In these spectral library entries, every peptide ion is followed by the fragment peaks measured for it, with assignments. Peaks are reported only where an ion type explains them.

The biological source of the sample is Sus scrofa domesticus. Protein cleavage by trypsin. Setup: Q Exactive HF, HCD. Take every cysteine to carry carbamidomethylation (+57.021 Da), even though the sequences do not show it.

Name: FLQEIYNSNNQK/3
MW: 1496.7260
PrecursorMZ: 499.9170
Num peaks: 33
120.081 40 immonium F
129.103 8 y1-H2O
130.087 4 y1-NH3
136.076 100 immonium Y
147.113 6 y1
202.082 4 NS internal
230.114 4 QE-CO internal
233.165 21 a2
240.098 5 QE-H2O internal
242.150 6 LQ internal
243.109 2 NQ internal
257.160 4 y2-H2O
258.109 19 QE internal
258.145 8 y2-NH3
261.160 11 b2
275.171 4 y2
278.113 4 YN internal
353.183 4 LQE-H2O internal
371.192 10 LQE internal
372.190 6 b3-NH3
389.217 19 b3
486.229 3 y4-NH3
490.268 2 a4
503.255 6 y4
518.262 16 b4
573.262 3 y5-NH3
590.290 15 y5
603.352 3 a5
631.350 2 b5
686.320 3 y6-H2O
687.311 10 y6-NH3
704.333 15 y6
850.371 6 y7-NH3
Match probability: 99%

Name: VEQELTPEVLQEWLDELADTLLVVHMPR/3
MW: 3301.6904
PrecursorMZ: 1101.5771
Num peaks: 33
227.103 24 PE internal
229.119 31 b2
240.098 34 EQ-H2O internal
258.109 54 EQ internal
272.172 40 y2
326.171 53 PEV internal
353.182 14 QEL-H2O internal
357.179 32 b3
371.193 24 QEL internal
387.153 16 EQE internal
403.213 26 y3
427.221 22 TPEV internal
439.255 19 PEVL internal
486.223 27 b4
540.271 58 y4
599.304 19 b5
639.339 79 y5
700.352 17 b6
738.405 48 y6
851.491 32 y7
964.581 25 y8
1065.633 42 y9
1068.551 13 y27³⁺
1180.641 32 y10
1251.684 56 y11
1302.184 56 y22²⁺
1302.679 100 y22²⁺ iso1
1352.691 22 y23²⁺
1364.776 27 y12
1493.820 32 y13
1608.851 55 y14
1721.904 32 y15
1908.020 28 y16
Match probability: 99%

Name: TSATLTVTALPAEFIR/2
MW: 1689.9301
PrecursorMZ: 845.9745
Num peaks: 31
120.081 4 immonium F
171.077 8 b2-H2O
173.092 4 AT internal
175.119 12 y1
187.144 6 TL-CO internal
189.087 7 b2
201.123 4 TV internal
215.139 8 TL internal
242.114 22 b3-H2O
260.124 9 b3
298.140 6 PAE internal
298.176 8 TLT-H2O internal
316.187 4 TLT internal
343.161 24 b4-H2O
361.171 12 b4
411.225 4 LPAE internal
435.271 9 y3
445.208 7 PAEF internal
456.245 13 b5-H2O
474.256 6 b5
557.293 10 b6-H2O
575.308 4 b6
656.364 6 b7-H2O
715.381 8 y6-NH3
732.404 65 y6
916.527 37 y8
1017.573 100 y9
1116.643 44 y10
1217.689 66 y11
1330.775 16 y12
1431.809 4 y13
Match probability: 99%